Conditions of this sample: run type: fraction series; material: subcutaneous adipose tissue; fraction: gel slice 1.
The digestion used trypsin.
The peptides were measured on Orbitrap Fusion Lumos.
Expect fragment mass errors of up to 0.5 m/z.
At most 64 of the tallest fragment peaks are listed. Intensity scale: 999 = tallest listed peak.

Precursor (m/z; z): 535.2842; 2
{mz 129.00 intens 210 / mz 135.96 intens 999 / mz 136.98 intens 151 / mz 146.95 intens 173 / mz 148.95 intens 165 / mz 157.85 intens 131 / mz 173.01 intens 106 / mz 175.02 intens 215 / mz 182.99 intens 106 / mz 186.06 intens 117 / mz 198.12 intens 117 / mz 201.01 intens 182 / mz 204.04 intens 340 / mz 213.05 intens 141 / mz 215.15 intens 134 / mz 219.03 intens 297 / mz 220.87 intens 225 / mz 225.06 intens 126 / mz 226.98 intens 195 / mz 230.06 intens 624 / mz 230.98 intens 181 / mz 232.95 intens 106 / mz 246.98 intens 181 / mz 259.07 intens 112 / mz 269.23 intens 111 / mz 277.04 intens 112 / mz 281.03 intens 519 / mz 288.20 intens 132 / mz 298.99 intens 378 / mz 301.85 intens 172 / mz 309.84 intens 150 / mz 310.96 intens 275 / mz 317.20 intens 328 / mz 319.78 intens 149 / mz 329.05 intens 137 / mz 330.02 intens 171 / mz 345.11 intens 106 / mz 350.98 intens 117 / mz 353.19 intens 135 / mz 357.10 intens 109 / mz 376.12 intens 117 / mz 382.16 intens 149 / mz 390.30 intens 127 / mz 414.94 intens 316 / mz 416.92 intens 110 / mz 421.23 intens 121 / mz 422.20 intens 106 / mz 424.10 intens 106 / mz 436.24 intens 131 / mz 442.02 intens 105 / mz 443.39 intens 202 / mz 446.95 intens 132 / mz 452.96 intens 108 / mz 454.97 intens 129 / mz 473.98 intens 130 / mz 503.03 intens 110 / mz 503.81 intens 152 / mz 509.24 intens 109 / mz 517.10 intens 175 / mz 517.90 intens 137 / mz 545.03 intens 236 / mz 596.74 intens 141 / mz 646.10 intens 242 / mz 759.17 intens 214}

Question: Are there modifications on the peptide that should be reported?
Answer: Yes. Modification list: oxidation on M2.

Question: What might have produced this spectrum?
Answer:
1. YM[Oxidation]ITDIIGK [high, 99%]

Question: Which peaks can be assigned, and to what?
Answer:
129.00 → y1-H2O
146.95 → y1
186.06 → y2-H2O
204.04 → y2
298.99 → y3-H2O
310.96 → b2
317.20 → y3
424.10 → b3
545.03 → y5
646.10 → y6
759.17 → y7